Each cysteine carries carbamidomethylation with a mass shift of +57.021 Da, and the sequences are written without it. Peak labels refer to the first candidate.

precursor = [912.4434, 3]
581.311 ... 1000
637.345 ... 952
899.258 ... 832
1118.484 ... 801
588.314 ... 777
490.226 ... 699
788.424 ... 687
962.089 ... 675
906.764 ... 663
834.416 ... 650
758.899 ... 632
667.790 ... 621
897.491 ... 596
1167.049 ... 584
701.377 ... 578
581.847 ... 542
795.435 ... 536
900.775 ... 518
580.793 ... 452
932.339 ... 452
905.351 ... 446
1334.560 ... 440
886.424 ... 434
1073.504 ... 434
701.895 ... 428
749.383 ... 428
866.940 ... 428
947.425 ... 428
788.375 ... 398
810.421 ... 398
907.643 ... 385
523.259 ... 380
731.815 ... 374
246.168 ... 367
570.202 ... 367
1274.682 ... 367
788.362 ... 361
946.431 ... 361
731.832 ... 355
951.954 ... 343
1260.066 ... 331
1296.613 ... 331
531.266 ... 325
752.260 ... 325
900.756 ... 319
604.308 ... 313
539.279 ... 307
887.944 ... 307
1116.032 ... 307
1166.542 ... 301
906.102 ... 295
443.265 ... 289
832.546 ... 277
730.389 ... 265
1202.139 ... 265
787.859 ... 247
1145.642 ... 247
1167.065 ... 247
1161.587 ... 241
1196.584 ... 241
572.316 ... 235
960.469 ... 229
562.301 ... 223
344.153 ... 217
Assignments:
| m/z | ion |
|---|---|
| 604.308 | y5+ |
| 946.431 | y8+ +NNN |
| 1118.484 | y10+ +DG |
| 787.859 | y14++ |
| 1073.504 | y19++ |
| 1196.584 | y21++ +FV |
| 490.226 | b5+ |
| 960.469 | b9+ |
| 531.266 | b10++ +T |
| 580.793 | b11++ +V |
| 637.345 | b12++ +I |
| 701.377 | b13++ +Q |
| 951.954 | b18++ |
| 749.383 | b14-H2O++ |
| 886.424 | b17-NH3++ |
| 906.102 | precursor-H2O+++ |
| 344.153 | QNT internal |
| 788.362 | y14++ isotope |
Candidates, best first: {"GDVAFVKDQTVIQNTDGNNNEAWAK at M+1": "80%", "something unlisted": "20%"}
Measured neutral mass: 2734.308 Da (M+1 peak)

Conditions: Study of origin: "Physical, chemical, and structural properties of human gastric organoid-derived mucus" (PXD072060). The study covers Homo sapiens and Sus scrofa domesticus. Sample details: material: bioengineered gastric mucus (organoid air-liquid interface monolayer); strain: gastric organoid. Protein cleavage by trypsin. The mass spectrometer was Bruker Daltonics timsTOF series.